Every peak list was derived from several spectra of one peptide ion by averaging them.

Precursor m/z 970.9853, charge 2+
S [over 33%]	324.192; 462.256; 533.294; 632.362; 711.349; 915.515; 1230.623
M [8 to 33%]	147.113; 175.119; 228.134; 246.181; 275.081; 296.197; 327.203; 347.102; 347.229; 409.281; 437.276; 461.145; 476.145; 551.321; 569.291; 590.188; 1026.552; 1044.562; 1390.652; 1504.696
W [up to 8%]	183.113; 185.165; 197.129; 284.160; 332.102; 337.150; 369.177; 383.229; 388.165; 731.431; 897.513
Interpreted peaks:
ion	m/z
y1	147.113
y2	246.181
y3	347.229
y4	462.256
y5	533.294
y6	632.362
y7	731.431
y9	915.515
y10	1044.562
y12	1230.623
y13	1390.652
y14	1504.696
b3	324.192
b4	437.276
b5	551.321
b6	711.349
y9-18	897.513
y10-18	1026.552
a2	197.129
a3	296.197
a4	409.281
int LN	228.134
int NC(+57.02)	275.081
int PSV	284.160
int VLN	327.203
int NC(+57.02)G	332.102
int C(+57.02)GE	347.102
int PSVV	383.229
int LNC(+57.02)	388.165
int NC(+57.02)GE	461.145
int C(+57.02)GEE	476.145
int PSVVAN(+0.98)	569.291
Proposed peptide: Q(-17.03)IVLNC(+57.02)GEEPSVVAN(+0.98)TVK
How sure: very strong, 99%
Mods: cyclisation to pyroglutamate on Q1, carbamidomethylation on C6 and deamidation on N15; Chemical formula: C83H137N21O30S; Protein: Chaperonin GroEL (groEL, P0A6F5); Taxon: Escherichia coli

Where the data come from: Sample organism: Escherichia coli. These are HCD spectra.